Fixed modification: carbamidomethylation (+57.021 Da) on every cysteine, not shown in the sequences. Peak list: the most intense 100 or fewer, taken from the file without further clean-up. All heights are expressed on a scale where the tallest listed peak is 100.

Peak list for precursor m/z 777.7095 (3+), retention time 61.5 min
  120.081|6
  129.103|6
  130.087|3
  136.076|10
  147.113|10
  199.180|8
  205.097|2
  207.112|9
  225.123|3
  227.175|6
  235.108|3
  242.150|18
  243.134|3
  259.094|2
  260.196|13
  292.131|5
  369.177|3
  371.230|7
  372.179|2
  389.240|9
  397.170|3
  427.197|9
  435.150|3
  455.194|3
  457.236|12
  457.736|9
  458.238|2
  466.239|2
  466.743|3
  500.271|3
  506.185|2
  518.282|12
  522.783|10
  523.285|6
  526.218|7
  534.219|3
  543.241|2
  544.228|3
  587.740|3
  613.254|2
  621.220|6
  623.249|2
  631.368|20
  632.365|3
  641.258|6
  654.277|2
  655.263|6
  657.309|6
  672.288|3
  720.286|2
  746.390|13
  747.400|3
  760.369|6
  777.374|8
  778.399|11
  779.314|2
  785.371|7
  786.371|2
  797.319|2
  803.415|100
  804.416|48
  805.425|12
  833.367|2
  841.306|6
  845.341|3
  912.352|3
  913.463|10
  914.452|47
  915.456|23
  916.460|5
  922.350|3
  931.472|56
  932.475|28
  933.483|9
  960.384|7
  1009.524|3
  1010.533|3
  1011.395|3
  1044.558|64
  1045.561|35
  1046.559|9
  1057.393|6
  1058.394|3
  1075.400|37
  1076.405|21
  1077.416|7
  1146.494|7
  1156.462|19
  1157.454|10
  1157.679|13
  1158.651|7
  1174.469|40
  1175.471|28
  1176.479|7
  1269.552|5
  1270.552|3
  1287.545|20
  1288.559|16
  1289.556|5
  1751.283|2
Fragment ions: 147.113 [y1]; 260.196 [y2]; 389.240 [y3]; 518.282 [y4]; 631.368 [y5]; 746.390 [y6]; 803.415 [y7]; 931.472 [y8]; 466.239 [y8²⁺]; 1044.558 [y9]; 522.783 [y9²⁺]; 235.108 [b2]; 292.131 [b3]; 455.194 [b4]; 641.258 [b6]; 845.341 [b8]; 960.384 [b9]; 1075.400 [b10]; 1174.469 [b11]; 1287.545 [b12]; 129.103 [y1-H2O]; 130.087 [y1-NH3]; 371.230 [y3-H2O]; 500.271 [y4-H2O]; 913.463 [y8-H2O]; 914.452 [y8-NH3]; 457.236 [y8-H2O²⁺]; 623.249 [b6-H2O]; 1057.393 [b10-H2O]; 1156.462 [b11-H2O]; 1269.552 [b12-H2O]; 207.112 [a2]; 427.197 [a4]; 199.180 [int. II-CO]; 205.097 [int. GF]; 225.123 [int. LE-H2O]; 227.175 [int. II]; 242.150 [int. IQ]; 243.134 [int. LE]; 259.094 [int. EE]; 372.179 [int. LEE]; 435.150 [int. GFDD]; 120.081 [immonium F]; 136.076 [immonium Y]; 457.736 [y8-H2O²⁺ 13C]; 458.238 [y8-H2O²⁺ 13C2]; 523.285 [y9²⁺ 13C]; 747.400 [y6 13C]; 804.416 [y7 13C]; 805.425 [y7 13C2]; 915.456 [y8-NH3 13C]; 916.460 [y8-NH3 13C2]; 932.475 [y8 13C]; 933.483 [y8 13C2]; 1045.561 [y9 13C]; 1046.559 [y9 13C2]; 1058.394 [b10-H2O 13C]; 1076.405 [b10 13C]; 1077.416 [b10 13C2]; 1175.471 [b11 13C]; 1176.479 [b11 13C2]; 1270.552 [b12-H2O 13C]; 1288.559 [b12 13C]; 1289.556 [b12 13C2]
Candidate: YAGYGEGFDDVIIQGDLEELK [99%]
Calculated monoisotopic mass: 2330.0954 Da
Intensity explained: 85%
Bonds covered: 17 of 20
Species: Homo sapiens
Precursor neutral mass: 2330.107 Da

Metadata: The sample originates from Homo sapiens. enzyme=trypsin. Which fragmentation method? HCD.